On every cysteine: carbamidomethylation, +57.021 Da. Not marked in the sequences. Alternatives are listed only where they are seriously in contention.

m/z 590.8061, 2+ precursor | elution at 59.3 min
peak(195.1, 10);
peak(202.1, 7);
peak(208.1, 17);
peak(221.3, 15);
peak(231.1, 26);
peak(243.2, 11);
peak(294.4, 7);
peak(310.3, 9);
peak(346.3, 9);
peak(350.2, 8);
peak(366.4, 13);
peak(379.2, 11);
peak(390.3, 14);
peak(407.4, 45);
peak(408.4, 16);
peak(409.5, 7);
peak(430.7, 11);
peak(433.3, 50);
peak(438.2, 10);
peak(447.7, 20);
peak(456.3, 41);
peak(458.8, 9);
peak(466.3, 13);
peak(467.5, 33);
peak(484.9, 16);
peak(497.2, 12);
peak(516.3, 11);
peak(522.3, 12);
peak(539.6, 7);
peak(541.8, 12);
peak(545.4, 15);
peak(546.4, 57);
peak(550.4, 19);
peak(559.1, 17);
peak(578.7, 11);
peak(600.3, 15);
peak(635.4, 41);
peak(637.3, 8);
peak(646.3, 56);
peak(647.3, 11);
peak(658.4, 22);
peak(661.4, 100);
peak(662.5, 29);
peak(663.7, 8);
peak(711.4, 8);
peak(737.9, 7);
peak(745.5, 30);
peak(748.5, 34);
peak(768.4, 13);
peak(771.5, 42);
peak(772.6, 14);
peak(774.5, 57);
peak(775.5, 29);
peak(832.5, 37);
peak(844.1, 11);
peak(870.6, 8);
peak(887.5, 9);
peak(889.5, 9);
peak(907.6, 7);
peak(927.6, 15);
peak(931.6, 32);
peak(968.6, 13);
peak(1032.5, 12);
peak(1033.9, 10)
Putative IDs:
  (fo)-ALGHLDLSGNR (very likely, 85%)
Calculated mass: 1179.5996 Da
Intensity explained: 42%
Bond coverage: 7 of 10
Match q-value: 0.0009
Precursor neutral mass: 1179.598 Da
Order taken from the database: A1-L2, G9-R11
Assignments: 346.3 -> y3, 379.2 -> a4, 407.4 -> b4, 408.4 -> b4+i, 433.3 -> y4, 456.3 -> y8^2, 484.9 -> y9^2, 546.4 -> y5, 635.4 -> b6, 661.4 -> y6, 662.5 -> y6+i, 748.5 -> b7, 774.5 -> y7, 775.5 -> y7+i, 968.6 -> y9

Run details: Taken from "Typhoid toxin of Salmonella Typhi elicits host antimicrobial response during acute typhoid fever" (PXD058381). Source organism: Homo sapiens. Experimental condition: material: blood plasma, immunodepleted of 14 abundant proteins. Cleaved with trypsin. Recorded with CID fragmentation (instrument: LTQ Orbitrap Elite). MS2 resolution: low (0.5 m/z tolerance).